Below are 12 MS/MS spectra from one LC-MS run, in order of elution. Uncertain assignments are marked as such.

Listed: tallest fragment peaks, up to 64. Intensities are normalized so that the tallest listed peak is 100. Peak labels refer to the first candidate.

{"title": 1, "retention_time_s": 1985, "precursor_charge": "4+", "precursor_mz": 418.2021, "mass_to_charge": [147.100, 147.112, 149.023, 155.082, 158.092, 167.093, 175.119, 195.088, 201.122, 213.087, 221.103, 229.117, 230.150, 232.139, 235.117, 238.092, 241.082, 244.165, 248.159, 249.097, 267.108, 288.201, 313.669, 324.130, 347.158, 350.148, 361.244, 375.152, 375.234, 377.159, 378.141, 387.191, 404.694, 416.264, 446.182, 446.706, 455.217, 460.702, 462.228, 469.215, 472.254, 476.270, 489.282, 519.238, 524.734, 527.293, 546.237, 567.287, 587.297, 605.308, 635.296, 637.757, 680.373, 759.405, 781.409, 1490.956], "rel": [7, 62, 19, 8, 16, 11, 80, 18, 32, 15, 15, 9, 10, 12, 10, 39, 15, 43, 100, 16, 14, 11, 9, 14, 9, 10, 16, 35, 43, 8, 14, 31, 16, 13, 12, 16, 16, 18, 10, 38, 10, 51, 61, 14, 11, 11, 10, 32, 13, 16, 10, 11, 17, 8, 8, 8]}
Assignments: -
Assignment: no reliable match

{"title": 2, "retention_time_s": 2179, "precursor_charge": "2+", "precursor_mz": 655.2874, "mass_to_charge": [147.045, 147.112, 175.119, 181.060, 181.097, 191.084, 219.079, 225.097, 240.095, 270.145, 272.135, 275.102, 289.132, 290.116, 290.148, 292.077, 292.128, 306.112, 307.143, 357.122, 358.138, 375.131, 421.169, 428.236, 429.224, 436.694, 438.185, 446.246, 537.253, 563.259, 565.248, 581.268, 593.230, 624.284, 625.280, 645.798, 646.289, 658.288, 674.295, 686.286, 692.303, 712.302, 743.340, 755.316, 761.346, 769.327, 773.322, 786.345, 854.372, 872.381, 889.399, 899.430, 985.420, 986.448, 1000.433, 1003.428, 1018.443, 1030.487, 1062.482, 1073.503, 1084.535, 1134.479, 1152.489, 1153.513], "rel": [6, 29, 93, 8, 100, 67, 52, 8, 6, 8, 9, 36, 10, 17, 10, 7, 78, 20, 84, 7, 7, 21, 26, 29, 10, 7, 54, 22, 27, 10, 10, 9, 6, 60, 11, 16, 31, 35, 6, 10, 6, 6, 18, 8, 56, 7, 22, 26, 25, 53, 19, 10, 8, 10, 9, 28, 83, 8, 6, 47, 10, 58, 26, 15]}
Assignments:
* 147.112 = y(1)
* 307.143 = y(2)
* 438.185 = y(3)
* 537.253 = y(4)
* 624.284 = y(5)
* 761.346 = y(6)
* 889.399 = y(7)
* 1018.443 = y(8)
* 292.128 = b(2)
* 421.169 = b(3)
* 686.286 = b(5)
* 773.322 = b(6)
* 872.381 = b(7)
* 436.694 = b(7) 2+
* 1003.428 = b(8)
* 289.132 = y(2)-H2O
* 290.116 = y(2)-NH3
* 743.340 = y(6)-H2O
* 1000.433 = y(8)-H2O
* 565.248 = y(9)-NH3 2+
* 275.102 = b(2)-NH3
* 755.316 = b(6)-H2O
* 854.372 = b(7)-H2O
* 985.420 = b(8)-H2O
* 658.288 = a(5)
* 646.289 = precursor-H2O 2+
* 225.097 = HS internal
* 292.077 = MC(+57.02) internal
Assignment: YQEQHSVMC(+57.02)K [0.99]
Formula: C54H84N16O18S2
Stretches of unproven order: Y1-Q2

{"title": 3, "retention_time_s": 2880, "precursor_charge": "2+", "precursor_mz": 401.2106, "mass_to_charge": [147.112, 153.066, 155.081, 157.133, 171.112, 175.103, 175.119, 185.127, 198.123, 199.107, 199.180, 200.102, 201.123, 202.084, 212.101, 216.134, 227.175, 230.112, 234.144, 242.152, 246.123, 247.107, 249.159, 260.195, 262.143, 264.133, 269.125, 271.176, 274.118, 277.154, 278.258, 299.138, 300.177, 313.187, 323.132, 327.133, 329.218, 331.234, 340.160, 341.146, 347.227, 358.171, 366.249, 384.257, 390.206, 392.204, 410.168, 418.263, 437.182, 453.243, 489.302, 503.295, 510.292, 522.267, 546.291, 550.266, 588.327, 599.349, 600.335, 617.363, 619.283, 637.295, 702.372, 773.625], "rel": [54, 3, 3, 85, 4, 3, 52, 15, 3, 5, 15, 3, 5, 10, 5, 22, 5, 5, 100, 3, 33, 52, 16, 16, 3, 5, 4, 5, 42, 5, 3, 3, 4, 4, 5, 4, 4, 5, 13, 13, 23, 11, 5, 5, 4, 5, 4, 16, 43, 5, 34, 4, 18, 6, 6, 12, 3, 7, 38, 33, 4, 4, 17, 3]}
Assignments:
* 147.112 = y(1)
* 234.144 = y(2)
* 347.227 = y(3)
* 418.263 = y(4)
* 327.133 = b(2)
* 216.134 = y(2)-H2O
* 329.218 = y(3)-H2O
* 201.123 = y(4)-NH3 2+
* 437.182 = b(4)-H2O
* 550.266 = b(5)-H2O
* 637.295 = b(6)-H2O
* 299.138 = a(2)
* 392.204 = precursor-H2O 2+
Assignment: YYGAISK [0.75]

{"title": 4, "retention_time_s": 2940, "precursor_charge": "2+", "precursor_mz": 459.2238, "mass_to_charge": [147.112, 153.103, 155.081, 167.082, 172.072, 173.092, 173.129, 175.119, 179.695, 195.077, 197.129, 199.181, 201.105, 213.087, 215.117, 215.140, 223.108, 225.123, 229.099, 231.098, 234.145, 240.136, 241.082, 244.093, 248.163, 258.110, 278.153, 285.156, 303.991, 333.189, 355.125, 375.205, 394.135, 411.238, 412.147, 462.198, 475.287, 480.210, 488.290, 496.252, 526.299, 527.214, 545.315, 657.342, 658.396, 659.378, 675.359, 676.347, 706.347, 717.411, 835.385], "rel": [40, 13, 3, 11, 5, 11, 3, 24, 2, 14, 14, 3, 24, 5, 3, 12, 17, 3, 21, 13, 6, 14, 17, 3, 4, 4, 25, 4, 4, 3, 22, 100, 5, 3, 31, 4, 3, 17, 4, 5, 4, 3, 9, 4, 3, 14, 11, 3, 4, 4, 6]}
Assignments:
* 147.112 = y(1)
* 278.153 = y(2)
* 375.205 = y(3)
* 488.290 = y(4)
* 545.315 = y(5)
* 241.082 = b(2)-H2O
* 355.125 = b(3)-H2O
* 412.147 = b(4)-H2O
* 231.098 = a(2)
* 172.072 = NG internal
* 201.105 = PM-CO internal
* 229.099 = PM internal
* 244.093 = EN internal
* 285.156 = NGI internal
Assignment: EENGIPMK [0.85]
Formula: C38H64N10O14S
Stretches of unproven order: E1-N3

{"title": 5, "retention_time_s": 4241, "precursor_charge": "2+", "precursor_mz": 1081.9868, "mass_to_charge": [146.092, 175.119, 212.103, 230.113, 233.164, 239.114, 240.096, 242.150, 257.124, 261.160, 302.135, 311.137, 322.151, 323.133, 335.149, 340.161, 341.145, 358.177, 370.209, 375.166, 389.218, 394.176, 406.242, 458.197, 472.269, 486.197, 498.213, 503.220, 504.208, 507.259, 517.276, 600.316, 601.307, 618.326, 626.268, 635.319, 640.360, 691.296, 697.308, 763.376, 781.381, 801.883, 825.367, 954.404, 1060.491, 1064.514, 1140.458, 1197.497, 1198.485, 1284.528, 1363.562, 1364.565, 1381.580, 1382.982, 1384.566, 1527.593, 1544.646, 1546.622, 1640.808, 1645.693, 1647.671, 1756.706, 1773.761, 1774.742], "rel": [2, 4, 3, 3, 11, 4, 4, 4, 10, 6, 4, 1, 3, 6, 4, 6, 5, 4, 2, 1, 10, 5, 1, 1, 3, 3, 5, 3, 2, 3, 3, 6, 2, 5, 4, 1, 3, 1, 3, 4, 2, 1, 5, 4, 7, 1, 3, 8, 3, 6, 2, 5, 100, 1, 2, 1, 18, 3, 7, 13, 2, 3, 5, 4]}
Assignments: -
Assignment: none found

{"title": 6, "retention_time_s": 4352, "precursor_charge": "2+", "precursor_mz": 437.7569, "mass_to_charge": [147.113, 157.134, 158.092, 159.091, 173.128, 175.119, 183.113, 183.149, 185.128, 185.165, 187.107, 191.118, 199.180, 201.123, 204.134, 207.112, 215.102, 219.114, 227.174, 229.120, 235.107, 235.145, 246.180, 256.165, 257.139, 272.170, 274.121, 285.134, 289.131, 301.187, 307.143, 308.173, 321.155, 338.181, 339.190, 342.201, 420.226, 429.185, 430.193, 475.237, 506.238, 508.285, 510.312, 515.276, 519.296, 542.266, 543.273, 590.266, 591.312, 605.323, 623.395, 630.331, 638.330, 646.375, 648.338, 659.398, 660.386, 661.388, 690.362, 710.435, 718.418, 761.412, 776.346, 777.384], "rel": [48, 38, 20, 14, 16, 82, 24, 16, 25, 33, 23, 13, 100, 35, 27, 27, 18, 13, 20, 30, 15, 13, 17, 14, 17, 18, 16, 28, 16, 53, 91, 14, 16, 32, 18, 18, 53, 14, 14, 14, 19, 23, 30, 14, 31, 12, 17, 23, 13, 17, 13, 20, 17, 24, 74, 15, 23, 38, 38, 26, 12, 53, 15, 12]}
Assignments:
* 147.113 = y(1)
* 307.143 = y(2)
* 420.226 = y(3)
* 519.296 = y(4)
* 648.338 = y(5)
* 227.174 = b(2)
* 289.131 = y(2)-H2O
* 630.331 = y(5)-H2O
* 199.180 = a(2)
* 342.201 = IEV internal
Assignment: IIEVLC(+57.02)K [0.95]
Formula: C39H71N9O11S
Stretches of unproven order: none

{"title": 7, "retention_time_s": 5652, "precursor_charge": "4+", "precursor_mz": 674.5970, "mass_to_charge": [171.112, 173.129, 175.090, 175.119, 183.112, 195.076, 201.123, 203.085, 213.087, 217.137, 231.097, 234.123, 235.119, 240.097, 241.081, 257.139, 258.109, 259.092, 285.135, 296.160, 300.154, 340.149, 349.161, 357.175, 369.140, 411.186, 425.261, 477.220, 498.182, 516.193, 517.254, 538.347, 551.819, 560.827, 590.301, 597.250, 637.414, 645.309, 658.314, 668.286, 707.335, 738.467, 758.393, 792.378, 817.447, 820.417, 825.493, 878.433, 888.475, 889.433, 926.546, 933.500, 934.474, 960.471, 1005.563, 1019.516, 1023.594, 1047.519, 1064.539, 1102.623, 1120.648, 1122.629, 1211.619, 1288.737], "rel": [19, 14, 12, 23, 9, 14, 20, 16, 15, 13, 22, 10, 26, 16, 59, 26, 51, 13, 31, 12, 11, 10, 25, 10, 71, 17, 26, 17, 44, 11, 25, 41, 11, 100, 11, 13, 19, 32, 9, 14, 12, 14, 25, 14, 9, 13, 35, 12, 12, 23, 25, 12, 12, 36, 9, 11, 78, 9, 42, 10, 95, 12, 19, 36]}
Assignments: -
Assignment: not identified

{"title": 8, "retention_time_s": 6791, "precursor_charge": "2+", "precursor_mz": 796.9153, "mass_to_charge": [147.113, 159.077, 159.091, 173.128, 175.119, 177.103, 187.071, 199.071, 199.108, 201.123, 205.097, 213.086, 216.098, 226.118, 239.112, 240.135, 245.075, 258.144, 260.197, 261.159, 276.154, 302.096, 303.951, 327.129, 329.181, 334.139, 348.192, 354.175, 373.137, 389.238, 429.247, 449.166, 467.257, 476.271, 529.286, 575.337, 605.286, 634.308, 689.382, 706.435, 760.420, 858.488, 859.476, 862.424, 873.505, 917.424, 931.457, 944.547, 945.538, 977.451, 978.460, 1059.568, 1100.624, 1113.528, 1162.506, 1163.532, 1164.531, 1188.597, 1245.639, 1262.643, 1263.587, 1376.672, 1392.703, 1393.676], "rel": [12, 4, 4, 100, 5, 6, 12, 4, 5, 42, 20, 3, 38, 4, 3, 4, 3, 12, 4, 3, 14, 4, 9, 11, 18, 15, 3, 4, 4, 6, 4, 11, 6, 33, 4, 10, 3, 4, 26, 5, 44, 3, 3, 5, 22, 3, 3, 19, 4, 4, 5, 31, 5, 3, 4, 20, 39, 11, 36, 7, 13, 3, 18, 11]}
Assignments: -
Assignment: no peptide assigned

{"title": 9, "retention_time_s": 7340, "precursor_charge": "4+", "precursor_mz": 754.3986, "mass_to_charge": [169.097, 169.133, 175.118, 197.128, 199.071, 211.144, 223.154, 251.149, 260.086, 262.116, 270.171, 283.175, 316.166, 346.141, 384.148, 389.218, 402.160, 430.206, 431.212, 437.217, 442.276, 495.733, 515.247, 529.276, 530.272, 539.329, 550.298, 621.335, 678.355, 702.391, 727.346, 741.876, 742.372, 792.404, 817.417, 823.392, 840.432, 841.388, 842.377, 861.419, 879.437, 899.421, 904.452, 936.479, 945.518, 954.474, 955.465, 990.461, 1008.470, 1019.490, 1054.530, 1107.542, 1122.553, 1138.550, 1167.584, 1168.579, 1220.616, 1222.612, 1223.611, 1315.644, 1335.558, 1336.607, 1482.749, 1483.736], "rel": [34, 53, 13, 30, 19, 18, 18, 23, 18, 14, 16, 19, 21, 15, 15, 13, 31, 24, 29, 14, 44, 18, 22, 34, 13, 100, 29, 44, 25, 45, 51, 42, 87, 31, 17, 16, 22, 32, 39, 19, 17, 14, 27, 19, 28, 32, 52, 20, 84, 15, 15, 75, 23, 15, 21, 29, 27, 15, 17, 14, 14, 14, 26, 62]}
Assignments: -
Assignment: none found

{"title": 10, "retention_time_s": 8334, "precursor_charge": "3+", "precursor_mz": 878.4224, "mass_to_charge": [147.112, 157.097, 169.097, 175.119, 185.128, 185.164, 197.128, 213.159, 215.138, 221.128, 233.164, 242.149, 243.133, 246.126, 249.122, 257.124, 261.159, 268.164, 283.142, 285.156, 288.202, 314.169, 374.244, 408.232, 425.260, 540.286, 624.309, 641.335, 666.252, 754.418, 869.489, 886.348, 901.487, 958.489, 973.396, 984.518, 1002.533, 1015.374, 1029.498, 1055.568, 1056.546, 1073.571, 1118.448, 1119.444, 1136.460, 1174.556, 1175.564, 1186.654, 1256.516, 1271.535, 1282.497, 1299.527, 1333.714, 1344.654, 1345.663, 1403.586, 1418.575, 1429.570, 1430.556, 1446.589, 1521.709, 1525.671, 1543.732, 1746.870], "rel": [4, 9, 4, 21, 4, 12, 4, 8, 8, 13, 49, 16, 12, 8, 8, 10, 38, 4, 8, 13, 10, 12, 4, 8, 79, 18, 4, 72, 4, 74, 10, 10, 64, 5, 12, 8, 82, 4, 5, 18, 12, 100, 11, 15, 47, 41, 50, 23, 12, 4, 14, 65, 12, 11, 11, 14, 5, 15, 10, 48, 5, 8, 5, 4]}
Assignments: -
Assignment: none found

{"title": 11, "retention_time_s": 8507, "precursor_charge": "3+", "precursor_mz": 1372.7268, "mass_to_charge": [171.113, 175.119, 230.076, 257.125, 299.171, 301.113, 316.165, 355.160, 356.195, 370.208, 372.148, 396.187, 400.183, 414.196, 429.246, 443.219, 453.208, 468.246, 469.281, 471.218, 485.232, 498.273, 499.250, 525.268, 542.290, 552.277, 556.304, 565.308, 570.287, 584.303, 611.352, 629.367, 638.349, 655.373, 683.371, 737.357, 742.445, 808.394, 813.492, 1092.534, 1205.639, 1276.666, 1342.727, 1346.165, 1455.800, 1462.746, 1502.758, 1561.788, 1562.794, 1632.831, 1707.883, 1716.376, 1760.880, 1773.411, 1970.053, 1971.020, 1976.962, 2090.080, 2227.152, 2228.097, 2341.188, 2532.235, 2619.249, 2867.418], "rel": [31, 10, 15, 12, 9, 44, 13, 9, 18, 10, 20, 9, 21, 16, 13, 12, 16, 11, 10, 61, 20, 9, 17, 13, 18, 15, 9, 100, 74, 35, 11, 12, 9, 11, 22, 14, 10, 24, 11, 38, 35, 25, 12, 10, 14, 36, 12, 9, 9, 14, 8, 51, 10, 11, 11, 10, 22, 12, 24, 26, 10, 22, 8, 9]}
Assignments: -
Assignment: not identified

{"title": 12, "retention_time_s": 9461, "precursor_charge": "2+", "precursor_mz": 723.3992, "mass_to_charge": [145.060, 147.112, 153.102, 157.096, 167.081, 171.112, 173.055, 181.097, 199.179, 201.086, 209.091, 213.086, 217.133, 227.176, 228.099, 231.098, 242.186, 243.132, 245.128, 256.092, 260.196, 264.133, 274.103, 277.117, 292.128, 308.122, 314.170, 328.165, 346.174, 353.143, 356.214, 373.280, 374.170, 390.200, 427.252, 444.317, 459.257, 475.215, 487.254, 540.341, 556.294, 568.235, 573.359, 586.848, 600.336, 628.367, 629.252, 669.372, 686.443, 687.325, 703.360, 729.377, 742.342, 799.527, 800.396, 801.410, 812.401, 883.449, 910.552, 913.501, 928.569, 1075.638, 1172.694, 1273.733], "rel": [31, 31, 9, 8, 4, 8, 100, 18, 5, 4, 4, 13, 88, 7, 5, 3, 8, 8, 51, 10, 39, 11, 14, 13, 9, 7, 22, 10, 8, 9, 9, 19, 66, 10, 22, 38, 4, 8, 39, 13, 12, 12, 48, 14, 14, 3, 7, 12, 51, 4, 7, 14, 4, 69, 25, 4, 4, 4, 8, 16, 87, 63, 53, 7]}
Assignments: -
Assignment: unknown

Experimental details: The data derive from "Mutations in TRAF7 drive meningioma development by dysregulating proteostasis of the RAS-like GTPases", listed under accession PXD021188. Species of origin: Homo sapiens. Sample details: material: primary meningeal cells; extract: tryptic digest, total proteome. The digesting enzyme was trypsin. The peptides were measured on Q Exactive HF.